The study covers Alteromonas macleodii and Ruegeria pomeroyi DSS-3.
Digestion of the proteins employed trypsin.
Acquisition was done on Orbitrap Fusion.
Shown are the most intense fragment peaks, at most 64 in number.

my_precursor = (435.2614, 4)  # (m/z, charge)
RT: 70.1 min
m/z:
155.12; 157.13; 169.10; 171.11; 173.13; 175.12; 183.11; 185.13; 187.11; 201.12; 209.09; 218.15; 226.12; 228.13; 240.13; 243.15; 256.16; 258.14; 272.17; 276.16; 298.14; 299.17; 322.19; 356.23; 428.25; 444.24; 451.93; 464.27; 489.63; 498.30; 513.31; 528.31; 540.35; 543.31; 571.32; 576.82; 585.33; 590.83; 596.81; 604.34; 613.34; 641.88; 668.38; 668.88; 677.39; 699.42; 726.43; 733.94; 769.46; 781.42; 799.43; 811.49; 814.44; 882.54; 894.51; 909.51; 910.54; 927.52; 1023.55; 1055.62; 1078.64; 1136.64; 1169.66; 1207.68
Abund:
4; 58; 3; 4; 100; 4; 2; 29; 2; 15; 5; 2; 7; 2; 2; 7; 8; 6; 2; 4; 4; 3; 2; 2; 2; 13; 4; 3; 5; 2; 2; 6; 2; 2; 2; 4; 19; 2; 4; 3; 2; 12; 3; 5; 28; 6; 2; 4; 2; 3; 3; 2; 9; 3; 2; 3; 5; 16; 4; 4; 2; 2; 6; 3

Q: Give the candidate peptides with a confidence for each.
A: TVALAINKIDRVPAEK (confidence 0.99)

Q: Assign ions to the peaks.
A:
mz,ion
173.13,a2
157.13,internal AL-28
185.13,internal AL
677.39,y12^2
585.33,y10^2
927.52,y8
201.12,b2
444.24,y4
641.88,y11^2
814.44,y7
256.16,internal ALA
243.15,internal NK
258.14,y2-18
1169.66,y10
699.42,y6
528.31,y9^2
668.88,y12-17^2
489.63,y13^3
1055.62,y9
298.14,internal PAE
576.82,y10-17^2
171.11,internal VA
276.16,y2
733.94,y13^2
451.93,y12^3
909.51,y8-18
464.27,y8^2
169.10,internal PA
299.17,internal AIN
183.11,b2-18
428.25,y11^3
356.23,internal INK
513.31,y14^3
228.13,internal IN
769.46,y14^2
543.31,y5